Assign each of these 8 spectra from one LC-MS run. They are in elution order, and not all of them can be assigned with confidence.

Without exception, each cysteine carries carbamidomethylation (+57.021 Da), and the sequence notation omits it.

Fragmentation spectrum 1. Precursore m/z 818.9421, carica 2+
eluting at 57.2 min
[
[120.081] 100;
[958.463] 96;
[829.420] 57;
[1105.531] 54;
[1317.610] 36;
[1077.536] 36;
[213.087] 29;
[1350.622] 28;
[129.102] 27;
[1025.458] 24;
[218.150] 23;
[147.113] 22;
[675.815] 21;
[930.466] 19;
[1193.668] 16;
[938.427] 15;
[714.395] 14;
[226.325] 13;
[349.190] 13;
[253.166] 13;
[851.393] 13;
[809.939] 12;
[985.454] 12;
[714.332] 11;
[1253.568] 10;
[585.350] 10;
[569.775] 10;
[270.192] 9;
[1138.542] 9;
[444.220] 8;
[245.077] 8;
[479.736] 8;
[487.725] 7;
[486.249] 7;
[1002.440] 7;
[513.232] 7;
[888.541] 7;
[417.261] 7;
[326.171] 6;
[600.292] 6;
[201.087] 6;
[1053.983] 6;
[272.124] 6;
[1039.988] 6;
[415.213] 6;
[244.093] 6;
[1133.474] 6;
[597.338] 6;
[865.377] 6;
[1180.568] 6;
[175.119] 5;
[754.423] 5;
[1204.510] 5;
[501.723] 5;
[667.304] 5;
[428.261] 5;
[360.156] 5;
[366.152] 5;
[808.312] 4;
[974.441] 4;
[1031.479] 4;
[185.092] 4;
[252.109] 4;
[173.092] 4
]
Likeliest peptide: ESARPPQPEFLLPR
Posterior probability: 60%
Peak assignments:
ion	m/z
imm(F)	120.08
y1	175.12
b4	444.22
y10^2	597.34
y13^2	754.42
precursor-H2O^2	809.94
y10	1193.67
Another precursor seems to contribute: LRFPAEDEFPDLSSHNNHMAK (3+), giving y1 147.11, y2 218.15, b2 270.19, y3 349.19, b3 417.26, y4 486.25, b5 585.35, y5 600.29, y6 714.33, b6 714.40, b7 829.42, y7 851.39, y8 938.43, b8 958.46, y9 1025.46, b9 1105.53, y10 1138.54, y11 1253.57, b11 1317.61, y12 1350.62

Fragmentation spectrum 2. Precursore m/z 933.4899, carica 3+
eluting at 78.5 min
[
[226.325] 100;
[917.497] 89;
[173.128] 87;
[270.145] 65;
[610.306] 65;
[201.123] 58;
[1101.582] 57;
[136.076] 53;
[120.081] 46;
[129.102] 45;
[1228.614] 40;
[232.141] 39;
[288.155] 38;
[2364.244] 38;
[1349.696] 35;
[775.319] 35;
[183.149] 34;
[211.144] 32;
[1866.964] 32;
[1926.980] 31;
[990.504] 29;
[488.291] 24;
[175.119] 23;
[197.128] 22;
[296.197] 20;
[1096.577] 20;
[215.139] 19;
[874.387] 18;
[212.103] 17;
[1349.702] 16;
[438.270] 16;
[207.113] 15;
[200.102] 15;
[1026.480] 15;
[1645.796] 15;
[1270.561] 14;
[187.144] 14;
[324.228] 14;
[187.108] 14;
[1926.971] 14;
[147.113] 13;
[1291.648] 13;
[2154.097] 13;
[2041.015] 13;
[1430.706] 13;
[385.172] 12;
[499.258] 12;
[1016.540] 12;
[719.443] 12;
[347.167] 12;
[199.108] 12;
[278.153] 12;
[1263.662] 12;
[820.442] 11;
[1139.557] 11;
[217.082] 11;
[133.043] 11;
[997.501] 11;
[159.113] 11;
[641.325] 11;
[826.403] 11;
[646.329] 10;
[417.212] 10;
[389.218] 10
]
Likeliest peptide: SLSFPILNPALSQSNQPSPPLPGSHGR
Posterior probability: 99%
Intensity explained: 50%
Peak assignments:
ion	m/z
imm(F)	120.08
a2	173.13
y1	175.12
int PI-CO	183.15
b2	201.12
int PI	211.14
int NP	212.10
y2	232.14
b3-H2O	270.15
b3	288.16
int PIL	324.23
b4-H2O	417.21
int PILN	438.27
y6	610.31
y8	820.44
y9	917.50
y11	1101.58
y14	1430.71
y16	1645.80
y19	1926.98
y20	2041.02
y21	2154.10
y23	2364.24

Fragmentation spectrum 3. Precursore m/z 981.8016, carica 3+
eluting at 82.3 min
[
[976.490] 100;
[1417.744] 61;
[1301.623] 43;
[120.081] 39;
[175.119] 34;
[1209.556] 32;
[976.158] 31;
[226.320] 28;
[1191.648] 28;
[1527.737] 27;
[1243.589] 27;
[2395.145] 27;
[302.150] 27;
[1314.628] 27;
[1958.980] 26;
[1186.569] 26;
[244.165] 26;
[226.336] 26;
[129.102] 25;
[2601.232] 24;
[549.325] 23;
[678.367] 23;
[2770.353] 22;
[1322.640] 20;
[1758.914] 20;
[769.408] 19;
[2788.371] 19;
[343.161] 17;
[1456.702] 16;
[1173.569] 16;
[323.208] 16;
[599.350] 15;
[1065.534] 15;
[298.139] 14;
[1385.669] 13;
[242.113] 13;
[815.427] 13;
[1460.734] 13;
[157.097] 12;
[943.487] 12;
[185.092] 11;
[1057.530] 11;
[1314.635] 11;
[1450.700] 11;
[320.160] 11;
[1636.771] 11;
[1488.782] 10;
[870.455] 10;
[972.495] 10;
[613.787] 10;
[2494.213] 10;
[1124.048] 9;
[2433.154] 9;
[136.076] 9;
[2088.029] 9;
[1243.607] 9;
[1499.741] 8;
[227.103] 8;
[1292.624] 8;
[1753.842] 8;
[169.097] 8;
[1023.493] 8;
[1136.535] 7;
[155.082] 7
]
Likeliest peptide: SPGTPAGEGSGSPPKWQIGEQEFEALMR
Posterior probability: 90%
Intensity explained: 26%
Organism: Rattus norvegicus
Peak assignments:
ion	m/z
imm(F)	120.08
a2	157.10
y1	175.12
b2	185.09
b3	242.11
int PPK	323.21
b4	343.16
y8	1023.49
y20^2	1124.05
y10	1209.56
y23-H2O^2	1243.59
y11	1322.64
y12	1450.70
y13	1636.77
y16	1958.98
y22	2433.15
y24	2601.23
Another precursor seems to contribute: RLSLESEGANEGAAAAPELSALEEAFRR (3+), giving y4 549.33, b5 599.35, y5 678.37, b7 815.43, b9 943.49, b10 1057.53, b11 1186.57, y10 1191.65, b13 1314.63, b14 1385.67, y12 1417.74, b15 1456.70, y13 1488.78, b16 1527.74, b18 1753.84, y17 1758.91, b27 2770.35, y27 2788.37

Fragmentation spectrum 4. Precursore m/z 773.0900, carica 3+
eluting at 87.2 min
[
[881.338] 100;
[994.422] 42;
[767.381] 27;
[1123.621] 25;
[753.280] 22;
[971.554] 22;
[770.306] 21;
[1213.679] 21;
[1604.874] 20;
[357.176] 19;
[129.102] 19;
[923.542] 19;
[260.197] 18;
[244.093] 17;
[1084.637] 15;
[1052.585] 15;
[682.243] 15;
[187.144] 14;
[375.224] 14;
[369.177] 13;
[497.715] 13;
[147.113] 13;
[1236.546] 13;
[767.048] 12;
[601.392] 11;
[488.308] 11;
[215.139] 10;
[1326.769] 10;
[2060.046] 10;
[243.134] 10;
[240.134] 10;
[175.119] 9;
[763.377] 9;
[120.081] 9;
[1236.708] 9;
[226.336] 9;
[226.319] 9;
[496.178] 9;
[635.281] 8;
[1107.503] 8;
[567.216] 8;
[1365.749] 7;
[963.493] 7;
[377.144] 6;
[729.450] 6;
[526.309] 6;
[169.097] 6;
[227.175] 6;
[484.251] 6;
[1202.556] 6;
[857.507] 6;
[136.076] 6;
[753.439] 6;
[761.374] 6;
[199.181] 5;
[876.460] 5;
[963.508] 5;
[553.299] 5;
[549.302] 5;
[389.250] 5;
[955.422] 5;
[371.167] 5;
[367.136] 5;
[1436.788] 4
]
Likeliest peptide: QDLLTAAPAAEIAEGLNLHTIR
Posterior probability: 98%
Intensity explained: 23%
Organism: Rattus norvegicus
Peak assignments:
ion	m/z
y1	175.12
int AAP	240.13
b2	244.09
b3	357.18
int PAAE	369.18
y3	389.25
y4	526.31
b5-H2O	553.30
y6	753.44
y8	923.54
y9	1052.59
y10	1123.62
y11	1236.71
y12	1365.75
y13	1436.79
y15	1604.87

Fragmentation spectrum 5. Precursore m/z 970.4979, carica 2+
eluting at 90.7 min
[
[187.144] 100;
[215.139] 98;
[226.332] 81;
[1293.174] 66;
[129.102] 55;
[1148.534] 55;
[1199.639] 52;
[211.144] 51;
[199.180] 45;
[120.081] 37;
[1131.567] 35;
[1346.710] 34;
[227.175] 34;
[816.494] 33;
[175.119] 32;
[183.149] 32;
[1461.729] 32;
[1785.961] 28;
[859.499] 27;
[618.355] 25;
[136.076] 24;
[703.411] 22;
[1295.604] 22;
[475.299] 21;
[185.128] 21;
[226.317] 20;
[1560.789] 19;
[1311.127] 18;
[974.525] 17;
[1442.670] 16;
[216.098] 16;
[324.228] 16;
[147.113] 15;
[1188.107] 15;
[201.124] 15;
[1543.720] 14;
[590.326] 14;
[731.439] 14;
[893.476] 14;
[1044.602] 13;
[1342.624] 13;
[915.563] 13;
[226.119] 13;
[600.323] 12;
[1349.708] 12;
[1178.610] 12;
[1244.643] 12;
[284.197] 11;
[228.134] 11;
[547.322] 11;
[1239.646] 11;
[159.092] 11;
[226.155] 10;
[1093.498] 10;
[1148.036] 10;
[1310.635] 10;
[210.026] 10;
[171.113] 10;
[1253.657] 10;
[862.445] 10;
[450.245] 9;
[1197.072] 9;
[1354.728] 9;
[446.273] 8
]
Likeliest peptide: IAVLTFFPENGVSDFQR
Posterior probability: 90%
Intensity explained: 14%
Organism: Rattus norvegicus
Peak assignments:
ion	m/z
imm(F)	120.08
y1	175.12
b2	185.13
b3	284.20
y3	450.25
y10	1148.53
y11	1295.60
y12	1442.67
y13	1543.72

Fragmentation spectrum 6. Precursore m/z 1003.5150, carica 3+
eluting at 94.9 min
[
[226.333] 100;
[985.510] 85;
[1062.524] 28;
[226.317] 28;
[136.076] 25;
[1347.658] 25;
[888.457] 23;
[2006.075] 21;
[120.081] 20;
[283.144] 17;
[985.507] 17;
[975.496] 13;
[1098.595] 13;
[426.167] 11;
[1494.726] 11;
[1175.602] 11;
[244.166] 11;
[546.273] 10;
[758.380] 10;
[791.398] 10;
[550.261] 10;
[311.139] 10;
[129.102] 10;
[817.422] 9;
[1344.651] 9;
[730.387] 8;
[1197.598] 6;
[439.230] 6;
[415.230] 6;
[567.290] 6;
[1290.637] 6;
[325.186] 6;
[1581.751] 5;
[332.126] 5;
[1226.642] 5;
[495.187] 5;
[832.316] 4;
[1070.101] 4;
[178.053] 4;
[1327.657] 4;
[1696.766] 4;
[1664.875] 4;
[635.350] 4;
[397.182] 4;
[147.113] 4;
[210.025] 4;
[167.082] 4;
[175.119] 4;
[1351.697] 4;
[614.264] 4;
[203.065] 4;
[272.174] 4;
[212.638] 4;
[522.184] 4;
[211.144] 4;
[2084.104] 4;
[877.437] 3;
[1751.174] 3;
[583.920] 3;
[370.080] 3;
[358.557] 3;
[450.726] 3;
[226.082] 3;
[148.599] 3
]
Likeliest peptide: FPGQNTLPGDGLFPLNNQLPPPSSTFPR
Posterior probability: 90%
Intensity explained: 31%
Organism: Rattus norvegicus
Peak assignments:
ion	m/z
imm(F)	120.08
y1	175.12
y2	272.17
int PLN	325.19
int PGQN	397.18
int PLNN	439.23
int PLNNQ	567.29
b7	758.38
y7	791.40
y8	888.46
y9	985.51
y10	1098.60
b12	1197.60
y11	1226.64
b13-NH3	1327.66
b13	1344.65
y15	1664.88
Another precursor seems to contribute: YFDSFGDLSSASAIMGNPK (2+), giving y1 147.11, y2 244.17, b2 311.14, y4 415.23, b3 426.17, y5 546.27, y7 730.39, y8 817.42, b7 832.32, y10 975.50, y11 1062.52, y12 1175.60, y13 1290.64, y14 1347.66, y15 1494.73, y16 1581.75

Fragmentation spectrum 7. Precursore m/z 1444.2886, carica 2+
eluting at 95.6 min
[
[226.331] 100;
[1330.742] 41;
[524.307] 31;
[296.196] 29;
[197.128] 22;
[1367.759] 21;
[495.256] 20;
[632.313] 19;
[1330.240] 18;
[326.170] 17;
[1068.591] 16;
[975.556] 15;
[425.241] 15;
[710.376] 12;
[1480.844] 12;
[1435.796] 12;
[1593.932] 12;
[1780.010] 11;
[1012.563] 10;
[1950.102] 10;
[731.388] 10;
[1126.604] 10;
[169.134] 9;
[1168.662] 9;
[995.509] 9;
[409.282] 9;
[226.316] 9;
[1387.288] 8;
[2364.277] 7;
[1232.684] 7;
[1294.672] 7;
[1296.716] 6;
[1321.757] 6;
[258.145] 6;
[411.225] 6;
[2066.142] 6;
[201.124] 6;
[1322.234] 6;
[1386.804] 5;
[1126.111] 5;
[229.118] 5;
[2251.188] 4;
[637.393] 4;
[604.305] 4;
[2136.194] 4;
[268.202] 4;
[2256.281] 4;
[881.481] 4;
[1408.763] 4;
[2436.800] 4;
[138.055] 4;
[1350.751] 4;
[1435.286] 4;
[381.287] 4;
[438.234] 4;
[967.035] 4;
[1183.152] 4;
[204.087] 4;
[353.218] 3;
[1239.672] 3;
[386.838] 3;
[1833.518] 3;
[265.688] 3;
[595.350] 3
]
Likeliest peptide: DIPVVIDADGLWLIAQRPALVHGYQK
Posterior probability: 99%
Intensity explained: 69%
Organism: Rattus norvegicus
Peak assignments:
ion	m/z
int PV-CO	169.13
int PV	197.13
a2	201.12
b2	229.12
y2-NH3	258.15
int PVV	296.20
b3	326.17
int IPVV	409.28
b4	425.24
y3	438.23
y4	495.26
b5	524.31
int PVVIDA	595.35
y5	632.31
b6	637.39
y6	731.39
y17-NH3^2	967.04
y17^2	975.56
b10	995.51
y9	1012.56
y19^2	1068.59
y20^2	1126.11
y20^2+i	1126.60
y10	1168.66
b12	1294.67
y11	1296.72
y24^2	1330.24
y24^2+i	1330.74
y12-NH3	1350.75
y12	1367.76
y25^2	1386.80
precursor-H2O^2	1435.29
precursor-NH3^2	1435.80
y13	1480.84
y14	1593.93
y15	1780.01
y17	1950.10
y19	2136.19
y20	2251.19
b21	2256.28
y21	2364.28

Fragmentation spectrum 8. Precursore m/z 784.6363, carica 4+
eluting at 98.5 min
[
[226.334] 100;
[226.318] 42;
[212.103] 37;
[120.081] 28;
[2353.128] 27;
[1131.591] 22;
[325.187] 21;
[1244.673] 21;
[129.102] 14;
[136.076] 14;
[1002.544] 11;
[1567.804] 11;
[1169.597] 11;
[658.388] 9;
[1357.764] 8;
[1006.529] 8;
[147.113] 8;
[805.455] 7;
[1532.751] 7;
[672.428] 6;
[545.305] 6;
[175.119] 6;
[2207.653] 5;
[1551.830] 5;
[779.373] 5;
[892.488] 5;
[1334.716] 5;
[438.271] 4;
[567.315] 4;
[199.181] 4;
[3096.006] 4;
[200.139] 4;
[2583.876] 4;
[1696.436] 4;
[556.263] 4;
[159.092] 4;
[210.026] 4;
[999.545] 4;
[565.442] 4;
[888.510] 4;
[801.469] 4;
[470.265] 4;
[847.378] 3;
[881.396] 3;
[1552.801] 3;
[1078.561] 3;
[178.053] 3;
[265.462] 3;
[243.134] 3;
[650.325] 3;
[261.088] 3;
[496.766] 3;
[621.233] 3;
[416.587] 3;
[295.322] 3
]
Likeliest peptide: GNKPDLHLAMPTEQAESFYNSFLEQLR
Posterior probability: 90%
Intensity explained: 19%
Peak assignments:
ion	m/z
imm(F)	120.08
imm(Y)	136.08
y1	175.12
y4	545.31
y10-NH3^2	650.33
y5	658.39
y6	805.46
y7	892.49
y8	1006.53
y9	1169.60
b14	1532.75

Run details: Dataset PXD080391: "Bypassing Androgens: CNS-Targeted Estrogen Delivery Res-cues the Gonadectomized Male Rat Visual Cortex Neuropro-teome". The sample originates from Rattus norvegicus. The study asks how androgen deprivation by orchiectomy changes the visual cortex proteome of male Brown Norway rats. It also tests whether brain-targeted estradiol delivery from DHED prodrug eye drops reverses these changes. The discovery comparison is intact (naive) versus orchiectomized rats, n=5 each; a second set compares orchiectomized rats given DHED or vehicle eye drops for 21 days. Visual cortex homogenized in 8 M urea, reduced, alkylated, trypsin digested, C18 cleanup; nanoLC on PepMap Neo C18 with Orbitrap Exploris 480, positive mode, DDA (90 min gradient) and DIA (60 min, variable 8 m/z windows). The sample: strain: Brown Norway; material: visual cortex; treatment: orchiectomy. Digestion was done with trypsin. The instrument was Orbitrap Exploris 480.